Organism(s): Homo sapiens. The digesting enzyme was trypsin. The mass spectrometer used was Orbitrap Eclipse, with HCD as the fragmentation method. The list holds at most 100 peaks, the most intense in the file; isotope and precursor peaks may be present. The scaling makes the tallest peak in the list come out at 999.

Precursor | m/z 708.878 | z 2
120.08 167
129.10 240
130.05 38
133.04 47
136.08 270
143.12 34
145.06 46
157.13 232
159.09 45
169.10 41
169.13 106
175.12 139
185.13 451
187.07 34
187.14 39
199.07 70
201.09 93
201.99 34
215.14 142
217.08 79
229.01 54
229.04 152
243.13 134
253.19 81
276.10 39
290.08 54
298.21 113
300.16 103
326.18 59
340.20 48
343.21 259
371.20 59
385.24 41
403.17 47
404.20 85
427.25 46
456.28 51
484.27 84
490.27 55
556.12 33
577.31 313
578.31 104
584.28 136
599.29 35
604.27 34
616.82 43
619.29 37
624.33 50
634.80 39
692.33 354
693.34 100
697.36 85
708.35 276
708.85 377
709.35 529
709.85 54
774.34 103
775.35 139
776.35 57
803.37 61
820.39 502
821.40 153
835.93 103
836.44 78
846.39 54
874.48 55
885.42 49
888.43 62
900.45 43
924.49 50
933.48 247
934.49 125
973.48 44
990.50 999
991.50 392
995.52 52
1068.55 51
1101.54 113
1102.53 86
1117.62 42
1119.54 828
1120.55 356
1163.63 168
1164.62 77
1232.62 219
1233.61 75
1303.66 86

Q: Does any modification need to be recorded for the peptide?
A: Nope.

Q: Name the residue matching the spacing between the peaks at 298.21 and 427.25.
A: The step is 129.04; glutamate (E) has residue mass 129.04 and matches it.

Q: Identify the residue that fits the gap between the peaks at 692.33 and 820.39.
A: Observed difference: 128.06. Matching residue: glutamine (Q). Residue mass: 128.06.

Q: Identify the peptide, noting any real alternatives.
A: LAIEGLQDSFPAR
Certainty: 0.99
Competing matches: -

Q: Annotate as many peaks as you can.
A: [(120.08, "Imm-F"), (157.13, "a2"), (169.10, "internal-PA"), (175.12, "y1"), (185.13, "b2"), (187.07, "internal-EG"), (215.14, "internal-IE-CO"), (243.13, "internal-IE"), (298.21, "b3"), (300.16, "internal-IEG"), (326.18, "y3-NH3"), (343.21, "y3"), (427.25, "b4"), (456.28, "a5"), (484.27, "b5"), (490.27, "y4"), (577.31, "y5"), (578.31, "y5 iso1"), (616.82, "y11 2+"), (692.33, "y6"), (693.34, "y6 iso1"), (803.37, "y7-NH3"), (820.39, "y7"), (821.40, "y7 iso1"), (933.48, "y8"), (973.48, "y9-NH3"), (990.50, "y9"), (991.50, "y9 iso1"), (1101.54, "y10-H2O"), (1102.53, "y10-NH3"), (1119.54, "y10"), (1120.55, "y10 iso1"), (1232.62, "y11"), (1303.66, "y12")]

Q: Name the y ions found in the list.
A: y1, y3, y4, y5, y6, y7, y8, y9, y10, y11 and y12.

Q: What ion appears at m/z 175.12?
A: The peak at m/z 175.12 is the ion y1, which here means the last residue (R), charge 1+.

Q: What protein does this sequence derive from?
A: Clavesin-1 (CLVS1, Q8IUQ0), residues 204 to 216 (not unique: other genes encoding it, 1).

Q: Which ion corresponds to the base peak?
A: The ion observed at m/z 990.50 is y9. It represents the last 9 residues (GLQDSFPAR), charge 1+.